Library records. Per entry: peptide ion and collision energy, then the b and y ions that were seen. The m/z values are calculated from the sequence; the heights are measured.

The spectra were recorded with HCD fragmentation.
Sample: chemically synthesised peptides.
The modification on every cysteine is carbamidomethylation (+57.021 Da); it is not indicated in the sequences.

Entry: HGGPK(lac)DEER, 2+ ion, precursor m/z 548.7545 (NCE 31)
175.1190; 33 (y1),
195.0876; 88 (b2),
252.1091; 7 (b3),
304.1616; 30 (y2),
423.2036; 14 (y6++),
433.2041; 18 (y3),
451.7143; 3 (y7++),
480.2251; 4 (y8++),
664.3049; 9 (b6),
748.3472; 5 (y5),
793.3475; 13 (b7),
845.4000; 16 (y6),
902.4214; 52 (y7),
922.3901; 5 (b8),
959.4429; 100 (y8)

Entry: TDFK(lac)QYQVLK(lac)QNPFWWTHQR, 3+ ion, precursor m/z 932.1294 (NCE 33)
175.1190; 20 (y1),
217.0819; 26 (b2),
303.1775; 18 (y2),
364.1503; 9 (b3),
440.2365; 29 (y3),
457.2250; 4 (y6++),
541.2841; 38 (y4),
564.2664; 15 (b4),
579.2856; 13 (y8++),
636.3071; 3 (y9++),
692.3250; 12 (b5),
700.3364; 3 (y10++),
727.3634; 56 (y5),
800.3944; 8 (y11++),
855.3883; 8 (b6),
856.9364; 4 (y12++),
906.4706; 3 (y13++),
913.4427; 42 (y6),
970.4999; 2 (y14++),
983.4469; 5 (b7),
1034.5123; 6 (b15++),
1052.0316; 6 (y15++),
1060.5111; 17 (y7),
1082.5153; 6 (b8),
1116.0609; 3 (y16++),
1157.5640; 100 (y8),
1195.5994; 4 (b9),
1271.6068; 44 (y9),
1399.6654; 34 (y10),
1599.7815; 22 (y11),
1712.8656; 12 (y12),
1811.9340; 4 (y13)

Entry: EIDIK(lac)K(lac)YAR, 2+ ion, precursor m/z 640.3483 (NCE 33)
175.1190; 16 (y1),
243.1339; 6 (b2),
246.1561; 15 (y2),
358.1609; 10 (b3),
405.2294; 12 (y5++),
409.2194; 30 (y3),
461.7715; 4 (y6++),
471.2449; 1 (b4),
519.2849; 1 (y7++),
575.8270; 1 (y8++),
609.3355; 62 (y4),
671.3610; 1 (b5),
809.4516; 100 (y5),
922.5356; 32 (y6),
1037.5626; 98 (y7),
1150.6466; 1 (y8)

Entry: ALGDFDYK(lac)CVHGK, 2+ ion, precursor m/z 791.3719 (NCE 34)
147.1128; 70 (y1),
185.1284; 93 (b2),
204.1343; 72 (y2),
242.1499; 42 (b3),
341.1932; 100 (y3),
357.1768; 23 (b4),
699.3113; 21 (y11++)

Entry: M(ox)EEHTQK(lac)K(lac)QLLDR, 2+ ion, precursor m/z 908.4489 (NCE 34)
175.1190; 92 (y1),
277.0853; 17 (b2),
290.1459; 16 (y2),
403.2299; 16 (y3),
406.1279; 17 (b3),
516.3140; 25 (y4),
644.3726; 24 (y5),
705.8886; 24 (y10++),
844.4887; 16 (y6),
1044.6047; 53 (y7),
1172.6633; 68 (y8),
1273.7111; 100 (y9),
1410.7699; 30 (y10)